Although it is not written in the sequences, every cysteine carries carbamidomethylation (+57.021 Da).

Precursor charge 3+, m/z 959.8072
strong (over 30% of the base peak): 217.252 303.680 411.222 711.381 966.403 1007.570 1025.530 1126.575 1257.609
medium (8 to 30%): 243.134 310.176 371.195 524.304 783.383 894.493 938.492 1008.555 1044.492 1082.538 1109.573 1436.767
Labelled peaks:
| m/z | ion |
|---|---|
| 310.176 | y2 |
| 411.222 | y3 |
| 524.304 | y4 |
| 894.493 | y7 |
| 1007.570 | y8 |
| 966.403 | b8 |
Suggested sequence: FGEM(ox)EVWALEAYGASNVLQEILTYK
Estimated confidence: 0.90
Not ruled out: none found
Elemental formula: C132H197N29O41S; Precursor mass error: +1.9 ppm; Intensity explained: 27%; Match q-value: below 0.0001; Source protein: DNA-directed RNA polymerase subunit beta (rpoB, Q8DS46); Species: Streptococcus mutans; Order not shown by the fragments: F1-A8, L9-V17, Q19-I21, Y24-K25

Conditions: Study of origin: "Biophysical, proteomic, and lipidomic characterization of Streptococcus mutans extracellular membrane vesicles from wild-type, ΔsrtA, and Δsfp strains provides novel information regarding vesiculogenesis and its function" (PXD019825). The sample originates from Streptococcus mutans serotype C. Recorded for this sample: material: cytoplasmic membrane; medium: Terleckyj defined medium; genotype: wild type. Proteolysis was carried out with trypsin. What were the spectra measured on? Q Exactive HF.